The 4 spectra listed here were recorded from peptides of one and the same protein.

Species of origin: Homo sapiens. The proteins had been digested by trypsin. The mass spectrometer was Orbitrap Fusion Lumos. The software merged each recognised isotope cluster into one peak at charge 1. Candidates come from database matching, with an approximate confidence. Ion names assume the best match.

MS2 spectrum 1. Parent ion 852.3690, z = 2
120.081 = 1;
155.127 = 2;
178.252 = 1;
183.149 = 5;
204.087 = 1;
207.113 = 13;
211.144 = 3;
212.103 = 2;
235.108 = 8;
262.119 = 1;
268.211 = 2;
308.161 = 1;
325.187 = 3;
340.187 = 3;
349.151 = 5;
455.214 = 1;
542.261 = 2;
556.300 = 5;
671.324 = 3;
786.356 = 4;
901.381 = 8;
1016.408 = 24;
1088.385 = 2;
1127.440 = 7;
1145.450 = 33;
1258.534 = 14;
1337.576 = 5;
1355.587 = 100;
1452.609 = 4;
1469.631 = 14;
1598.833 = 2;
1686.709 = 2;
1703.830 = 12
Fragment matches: 155.127 -> y1+ +K[+8.0142]; 268.211 -> y2+ +I; 556.300 -> y4+ +C[+57.0215]Q; 671.324 -> y5+ +D; 786.356 -> y6+ +D; 901.381 -> y7+ +D; 1016.408 -> y8+ +D; 1145.450 -> y9+ +E; 1258.534 -> y10+ +L; 1355.587 -> y11+ +P; 1469.631 -> y12+ +N; 235.108 -> b2+ +SF; 349.151 -> b3+ +N; 1127.440 -> y9-H2O+; 1337.576 -> y11-H2O+; 1452.609 -> y12-NH3+; 542.261 -> b5-NH3+; 207.113 -> a2+; 183.149 -> internal-PL-CO; 211.144 -> internal-PL; 212.103 -> internal-NP; 262.119 -> internal-FN; 325.187 -> internal-NPL; 340.187 -> internal-PLE; 455.214 -> internal-PLED; 120.081 -> imm F
Proposed peptides:
1. SFNPLEDDDDC[+57.0215]QIK[+8.0142] (high, 99%)

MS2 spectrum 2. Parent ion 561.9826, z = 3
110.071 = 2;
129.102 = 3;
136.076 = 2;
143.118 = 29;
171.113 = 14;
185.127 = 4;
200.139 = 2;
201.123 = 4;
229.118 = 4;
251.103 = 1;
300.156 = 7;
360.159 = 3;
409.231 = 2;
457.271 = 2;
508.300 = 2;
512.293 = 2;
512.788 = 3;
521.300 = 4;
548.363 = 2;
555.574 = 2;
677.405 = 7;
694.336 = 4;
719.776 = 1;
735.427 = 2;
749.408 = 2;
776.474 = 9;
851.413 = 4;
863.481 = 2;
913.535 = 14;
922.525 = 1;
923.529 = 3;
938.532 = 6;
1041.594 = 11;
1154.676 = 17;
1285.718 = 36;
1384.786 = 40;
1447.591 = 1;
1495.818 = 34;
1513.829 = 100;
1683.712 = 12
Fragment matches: 185.127 -> y1+ +R[+10.0083]; 548.363 -> y4+ +NLK[+8.0142]; 677.405 -> y5+ +E; 776.474 -> y6+ +V; 913.535 -> y7+ +H; 457.271 -> y7++; 1041.594 -> y8+ +Q; 521.300 -> y8++; 1154.676 -> y9+ +I; 1285.718 -> y10+ +M; 1384.786 -> y11+ +V; 1513.829 -> y12+ +E; 171.113 -> b2+ +AV; 300.156 -> b3+ +E; 512.293 -> y8-H2O++; 512.788 -> y8-NH3++; 1495.818 -> y12-H2O+; 143.118 -> a2+; 201.123 -> internal-VE-CO; 229.118 -> internal-VE; 360.159 -> internal-EVM; 110.071 -> imm H
Proposed peptides:
1. AVEVMIQHVENLK[+8.0142]R[+10.0083] (high, 99%)

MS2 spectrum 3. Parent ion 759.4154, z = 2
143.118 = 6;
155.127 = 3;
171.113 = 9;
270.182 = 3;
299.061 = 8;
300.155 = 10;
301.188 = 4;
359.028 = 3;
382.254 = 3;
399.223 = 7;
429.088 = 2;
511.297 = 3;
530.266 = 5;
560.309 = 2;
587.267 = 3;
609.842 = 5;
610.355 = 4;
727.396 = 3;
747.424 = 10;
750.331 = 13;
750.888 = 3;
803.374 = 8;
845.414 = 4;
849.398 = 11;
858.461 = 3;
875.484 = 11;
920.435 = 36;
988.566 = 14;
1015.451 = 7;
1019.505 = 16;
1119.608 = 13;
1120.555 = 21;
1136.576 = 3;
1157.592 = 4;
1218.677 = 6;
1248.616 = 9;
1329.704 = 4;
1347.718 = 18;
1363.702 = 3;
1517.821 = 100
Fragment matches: 155.127 -> y1+ +K[+8.0142]; 382.254 -> y3+ +NL; 511.297 -> y4+ +E; 747.424 -> y6+ +HV; 875.484 -> y7+ +Q; 988.566 -> y8+ +I; 1119.608 -> y9+ +M; 560.309 -> y9++; 1218.677 -> y10+ +V; 609.842 -> y10++; 1347.718 -> y11+ +E; 171.113 -> b2+ +AV; 300.155 -> b3+ +E; 399.223 -> b4+ +V; 530.266 -> b5+ +M; 1136.576 -> b10+; 1363.702 -> b12+ +NL; 858.461 -> y7-NH3+; 1329.704 -> y11-H2O+; 143.118 -> a2+; 1517.821 -> p+
Proposed peptides:
1. AVEVMIQHVENLK[+8.0142] (high, 99%)

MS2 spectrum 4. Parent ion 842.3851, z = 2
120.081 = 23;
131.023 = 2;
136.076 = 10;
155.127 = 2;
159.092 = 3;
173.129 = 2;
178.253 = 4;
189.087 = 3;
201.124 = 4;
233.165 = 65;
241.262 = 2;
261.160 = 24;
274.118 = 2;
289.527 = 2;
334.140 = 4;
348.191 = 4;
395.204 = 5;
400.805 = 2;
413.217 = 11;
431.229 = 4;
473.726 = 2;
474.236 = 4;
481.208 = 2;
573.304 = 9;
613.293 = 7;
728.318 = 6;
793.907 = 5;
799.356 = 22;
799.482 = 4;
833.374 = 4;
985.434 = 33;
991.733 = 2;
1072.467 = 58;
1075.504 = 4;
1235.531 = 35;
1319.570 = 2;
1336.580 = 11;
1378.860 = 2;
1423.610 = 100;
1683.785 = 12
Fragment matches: 155.127 -> y1+ +K[+8.0142]; 413.217 -> y3+ +EE; 613.293 -> y5+ +AE; 728.318 -> y6+ +D; 799.356 -> y7+ +A; 985.434 -> y8+ +W; 1072.467 -> y9+ +S; 1235.531 -> y10+ +Y; 1336.580 -> y11+ +T; 1423.610 -> y12+ +S; 261.160 -> b2+ +FI; 348.191 -> b3+ +S; 395.204 -> y3-H2O+; 431.229 -> b4-H2O+; 233.165 -> a2+; 833.374 -> p-H2O++; 173.129 -> internal-IS-CO; 189.087 -> internal-ST; 201.124 -> internal-IS; 274.118 -> internal-SW; 120.081 -> imm F; 136.076 -> imm Y; 159.092 -> imm W
Proposed peptides:
1. FISTYSWADAEEEK[+8.0142] (high, 99%)

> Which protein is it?
Inositol 1,4,5-triphosphate receptor associated 2 (IRAG2, Q12912).

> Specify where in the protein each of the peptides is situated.
AVEVMIQHVENLK (310-322), AVEVMIQHVENLKR (310-323), SFNPLEDDDDCQIK (345-358), FISTYSWADAEEEK (422-435).

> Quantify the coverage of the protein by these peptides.
8% (42 of 555 residues).